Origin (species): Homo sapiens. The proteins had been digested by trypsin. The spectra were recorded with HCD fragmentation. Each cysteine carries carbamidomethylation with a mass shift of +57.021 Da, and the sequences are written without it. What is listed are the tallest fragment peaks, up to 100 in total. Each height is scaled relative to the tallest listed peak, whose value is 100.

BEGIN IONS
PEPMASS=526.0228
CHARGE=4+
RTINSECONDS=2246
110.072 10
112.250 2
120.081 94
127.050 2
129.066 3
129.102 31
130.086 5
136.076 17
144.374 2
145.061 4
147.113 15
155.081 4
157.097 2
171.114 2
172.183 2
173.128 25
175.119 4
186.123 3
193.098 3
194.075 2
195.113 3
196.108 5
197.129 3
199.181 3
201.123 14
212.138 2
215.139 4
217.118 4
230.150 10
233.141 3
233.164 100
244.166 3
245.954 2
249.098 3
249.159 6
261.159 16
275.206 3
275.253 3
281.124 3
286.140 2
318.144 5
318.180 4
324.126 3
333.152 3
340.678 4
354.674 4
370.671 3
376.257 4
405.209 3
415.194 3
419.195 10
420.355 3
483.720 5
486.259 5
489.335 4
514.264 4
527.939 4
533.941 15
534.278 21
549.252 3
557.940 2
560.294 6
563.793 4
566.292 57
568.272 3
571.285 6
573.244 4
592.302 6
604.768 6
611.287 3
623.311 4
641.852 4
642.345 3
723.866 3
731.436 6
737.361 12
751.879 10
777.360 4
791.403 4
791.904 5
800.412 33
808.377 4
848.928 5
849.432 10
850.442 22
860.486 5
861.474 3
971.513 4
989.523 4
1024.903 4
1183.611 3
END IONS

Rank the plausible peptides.
FIGSPPGYVGHEEGGQLTKK
P(correct): 99%

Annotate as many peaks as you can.
110.072 imm(H); 120.081 imm(F); 127.050 int GS-H2O; 129.102 y1-H2O; 130.086 y1-NH3; 136.076 imm(Y); 145.061 int GS; 147.113 y1; 155.081 int PG; 157.097 int VG; 171.114 int IG; 195.113 int PP; 197.129 int LT-H2O; 212.138 int TK-H2O; 215.139 int LT; 230.150 int TK; 233.164 a2; 261.159 b2; 275.206 y2; 318.144 int PGY; 318.180 b3; 376.257 y3; 405.209 b4; 415.194 int PPGY; 486.259 y9-H2O^2; 489.335 y4; 514.264 int PPGYV; 533.941 y15^3; 534.278 y15^3 13C; 563.793 y10^2; 566.292 y16^3; 571.285 int PPGYVG; 592.302 y11^2; 641.852 y12^2; 731.436 y7; 751.879 y14^2; 791.403 y15-H2O^2; 791.904 y15-NH3^2; 800.412 y15^2; 848.928 y16^2; 849.432 y16^2 13C; 860.486 y8; 971.513 y9-H2O; 989.523 y9; 1183.611 y11

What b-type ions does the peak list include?
b2, b3 and b4.

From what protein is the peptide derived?
Mitochondrial disaggregase (CLPB, Q9H078), residues 423 to 442.

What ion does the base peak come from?
m/z: 233.164 | Ion: a2 | Description: the first 2 residues (FI), charge 1+, minus CO